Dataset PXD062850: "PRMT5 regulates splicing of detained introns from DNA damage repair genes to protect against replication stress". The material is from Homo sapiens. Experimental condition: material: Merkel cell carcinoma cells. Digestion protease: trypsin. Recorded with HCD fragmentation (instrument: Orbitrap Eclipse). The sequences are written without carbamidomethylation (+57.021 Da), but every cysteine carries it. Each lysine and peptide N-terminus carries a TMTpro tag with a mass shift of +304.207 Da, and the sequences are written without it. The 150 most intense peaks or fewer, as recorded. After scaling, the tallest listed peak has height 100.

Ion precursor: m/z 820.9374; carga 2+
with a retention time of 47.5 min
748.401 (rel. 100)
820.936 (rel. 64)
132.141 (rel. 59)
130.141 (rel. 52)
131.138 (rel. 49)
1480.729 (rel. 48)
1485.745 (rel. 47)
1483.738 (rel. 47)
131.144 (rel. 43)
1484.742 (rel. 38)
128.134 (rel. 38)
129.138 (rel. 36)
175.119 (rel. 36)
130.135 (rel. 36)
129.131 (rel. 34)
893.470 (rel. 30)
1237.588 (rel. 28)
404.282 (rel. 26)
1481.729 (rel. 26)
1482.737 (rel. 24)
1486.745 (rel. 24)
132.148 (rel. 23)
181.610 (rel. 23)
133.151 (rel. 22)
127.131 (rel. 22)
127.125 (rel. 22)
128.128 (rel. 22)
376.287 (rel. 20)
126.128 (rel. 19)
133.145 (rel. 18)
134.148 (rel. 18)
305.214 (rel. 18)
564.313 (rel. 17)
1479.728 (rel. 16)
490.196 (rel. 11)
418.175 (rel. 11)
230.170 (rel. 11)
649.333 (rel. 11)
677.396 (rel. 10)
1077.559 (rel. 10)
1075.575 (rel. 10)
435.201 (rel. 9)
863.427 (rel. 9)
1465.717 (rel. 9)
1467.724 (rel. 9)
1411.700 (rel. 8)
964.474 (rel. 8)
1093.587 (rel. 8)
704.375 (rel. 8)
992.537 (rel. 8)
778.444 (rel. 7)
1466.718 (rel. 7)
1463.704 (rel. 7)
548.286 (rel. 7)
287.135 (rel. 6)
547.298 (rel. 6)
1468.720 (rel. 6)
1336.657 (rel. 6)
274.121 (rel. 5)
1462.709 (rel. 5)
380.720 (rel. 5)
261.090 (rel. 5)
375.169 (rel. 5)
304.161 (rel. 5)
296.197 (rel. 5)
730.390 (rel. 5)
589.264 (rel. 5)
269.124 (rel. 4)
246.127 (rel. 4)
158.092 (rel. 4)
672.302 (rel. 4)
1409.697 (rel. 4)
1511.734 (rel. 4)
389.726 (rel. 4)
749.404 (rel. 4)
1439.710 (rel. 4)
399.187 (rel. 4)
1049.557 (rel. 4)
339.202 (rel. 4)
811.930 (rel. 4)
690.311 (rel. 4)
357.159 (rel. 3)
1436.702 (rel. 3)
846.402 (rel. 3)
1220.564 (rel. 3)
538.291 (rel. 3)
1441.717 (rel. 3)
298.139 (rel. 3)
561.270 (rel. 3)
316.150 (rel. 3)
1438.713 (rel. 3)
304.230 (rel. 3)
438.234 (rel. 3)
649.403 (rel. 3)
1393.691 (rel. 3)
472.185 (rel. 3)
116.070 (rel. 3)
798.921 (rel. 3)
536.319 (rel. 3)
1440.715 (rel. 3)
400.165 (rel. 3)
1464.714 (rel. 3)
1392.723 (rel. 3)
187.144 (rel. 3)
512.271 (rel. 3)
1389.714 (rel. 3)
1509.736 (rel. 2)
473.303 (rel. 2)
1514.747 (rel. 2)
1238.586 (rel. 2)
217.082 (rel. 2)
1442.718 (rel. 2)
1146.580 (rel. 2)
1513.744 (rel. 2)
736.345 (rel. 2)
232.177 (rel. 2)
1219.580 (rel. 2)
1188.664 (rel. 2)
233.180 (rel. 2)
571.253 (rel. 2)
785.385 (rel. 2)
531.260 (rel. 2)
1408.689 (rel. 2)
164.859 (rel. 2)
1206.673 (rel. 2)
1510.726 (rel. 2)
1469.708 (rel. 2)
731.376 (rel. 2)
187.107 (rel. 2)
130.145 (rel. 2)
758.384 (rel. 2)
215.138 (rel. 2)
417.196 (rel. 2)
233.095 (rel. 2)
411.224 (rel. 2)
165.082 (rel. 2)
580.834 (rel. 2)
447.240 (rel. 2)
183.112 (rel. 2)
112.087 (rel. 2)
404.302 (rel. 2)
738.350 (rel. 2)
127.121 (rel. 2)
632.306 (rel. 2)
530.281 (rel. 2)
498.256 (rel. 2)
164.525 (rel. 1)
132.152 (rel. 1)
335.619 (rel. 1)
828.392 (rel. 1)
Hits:
1. VCLTDVTIMER | 0.99
Elemental formula: C63[13C]7H122N16[15N]2O22S2; Monoisotopic mass: 1639.8598 Da; Error: +0.3 ppm; Share of listed intensity explained: 67%; Protein: DNA repair protein RAD50 (RAD50, Q92878); Position in protein: 787-797; Residues the ladder does not order: none
Fragment ions: y1 175.119; y2 304.161; y3 435.201; y4 548.286; y5 649.333; y6 748.401; y7 863.427; y8 964.474; y9 1077.559; y10 1237.588; b1 404.282; b2 564.313; b3 677.396; b4 778.444; b5 893.470; b6 992.537; b7 1093.587; b8 1206.673; y1-NH3 158.092; y2-NH3 287.135; y3-NH3 418.175; y4-NH3 531.260; y5-NH3 632.306; y6-H2O 730.390; y6-NH3 731.376; y7-NH3 846.402; y10-H2O 1219.580; y10-NH3 1220.564; b7-H2O 1075.575; b8-H2O 1188.664; a1 376.287; a2 536.319; a3 649.403; prec-H2O 2+ 811.930; prec 2+ 820.936; int(LT-CO) 187.144; int(LT) 215.138; int(TD) 217.082; int(ME-CO) 233.095; int(CL-CO) 246.127; int(ME) 261.090; int(CL) 274.121; int(TDV-H2O) 298.139; int(TDV) 316.150; int(CLT-H2O) 357.159; int(CLT) 375.169; int(TDVT) 417.196; int(CLTD) 490.196; imm(R-NH3) 112.087; whole tag 305.214; reporter ion 126.128; reporter ion 127.121; reporter ion 127.125; reporter ion 127.131; reporter ion 128.128; reporter ion 128.134; reporter ion 129.131; reporter ion 129.138; reporter ion 130.135; reporter ion 130.141; reporter ion 130.145; reporter ion 131.138; reporter ion 131.144; reporter ion 132.141; reporter ion 132.148; reporter ion 132.152; reporter ion 133.145; reporter ion 133.151; reporter ion 134.148; y6 isotope 749.404; y10 isotope 1238.586